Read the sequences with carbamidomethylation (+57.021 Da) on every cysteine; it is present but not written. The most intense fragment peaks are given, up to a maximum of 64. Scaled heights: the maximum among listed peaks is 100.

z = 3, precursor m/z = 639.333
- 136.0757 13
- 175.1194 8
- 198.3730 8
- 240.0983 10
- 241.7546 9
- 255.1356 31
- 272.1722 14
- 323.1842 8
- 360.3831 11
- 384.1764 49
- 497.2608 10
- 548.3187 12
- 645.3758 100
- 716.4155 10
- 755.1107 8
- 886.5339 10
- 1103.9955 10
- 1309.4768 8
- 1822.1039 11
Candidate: SRAGDPRTADFPPYIPR (confidence 90%)
Theoretical neutral mass: 1914.9700 Da; Intensity explained: 46%; Bonds covered: 4 of 16; Protein: Uncharacterized protein (SMACR_04038, A0A8S8ZVU7); Position in protein: 562-578; Taxon: Sordaria macrospora; Precursor neutral mass: 1914.977 Da; Order taken from the database: S1-P12, Y14-I15
Identified fragments: 136.0757 [imm. Y], 175.1194 [y1], 272.1722 [y2], 323.1842 [y5²⁺], 548.3187 [y4], 645.3758 [y5]

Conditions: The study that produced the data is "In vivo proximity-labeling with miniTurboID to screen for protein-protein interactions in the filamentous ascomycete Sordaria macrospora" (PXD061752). Taxonomy: Sordaria macrospora. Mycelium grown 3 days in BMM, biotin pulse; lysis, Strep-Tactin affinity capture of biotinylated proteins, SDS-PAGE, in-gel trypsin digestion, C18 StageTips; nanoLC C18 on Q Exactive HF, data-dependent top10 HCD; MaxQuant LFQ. Sample details: material: mycelium, biotin affinity-enriched proteins; medium: Biomalt maize medium. Protease: trypsin. For these measurements the instrument was Q Exactive HF. Fragment peaks have been charge-reduced to 1+ wherever their charge could be determined.